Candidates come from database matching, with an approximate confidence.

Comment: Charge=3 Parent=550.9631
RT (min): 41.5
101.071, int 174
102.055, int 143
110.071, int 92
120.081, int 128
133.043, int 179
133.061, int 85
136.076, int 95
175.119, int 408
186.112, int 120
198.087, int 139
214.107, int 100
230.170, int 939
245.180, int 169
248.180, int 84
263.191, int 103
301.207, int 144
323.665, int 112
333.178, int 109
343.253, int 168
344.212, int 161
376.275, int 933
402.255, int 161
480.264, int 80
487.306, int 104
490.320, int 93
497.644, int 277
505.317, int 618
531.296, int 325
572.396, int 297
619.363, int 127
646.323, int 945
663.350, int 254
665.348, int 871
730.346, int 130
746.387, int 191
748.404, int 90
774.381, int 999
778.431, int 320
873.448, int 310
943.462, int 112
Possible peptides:
- [+229.1629]-ATEDQVLC[+57.0215]EK[+229.1629] (very strong)
Modifications: a TMT 6/10/11-plex tag on the N-terminus, carbamidomethylation on C8 and a TMT 6/10/11-plex tag on K10
Monoisotopic mass: 1649.8700 Da
Explained intensity: 69%
Cleavages seen: 9 of 9
Species: Mus musculus
Precursor neutral mass: 1649.867 Da
Stretches of unproven order: none
Peak annotations:
* 101.071 = imm. Q
* 102.055 = imm. E
* 133.043 = imm. C(cam)
* 230.170 = intact tag
* 301.207 = b1
* 333.178 = y3++
* 376.275 = y1
* 402.255 = b2
* 487.306 = y2-H2O
* 505.317 = y2
* 531.296 = b3
* 646.323 = b4
* 665.348 = y3
* 746.387 = a5
* 774.381 = b5
* 778.431 = y4
* 873.448 = b6

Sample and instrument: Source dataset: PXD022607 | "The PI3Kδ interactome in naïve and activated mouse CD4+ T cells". Sample from Mus musculus. Sample details: material: CD4+ T cell blasts; extract: streptavidin affinity purification; mixed: p110δ-AviTag vs control pull-down, unstimulated vs TCR-stimulated. The proteins were cleaved with trypsin. Data were collected with HCD fragmentation on Q Exactive Plus.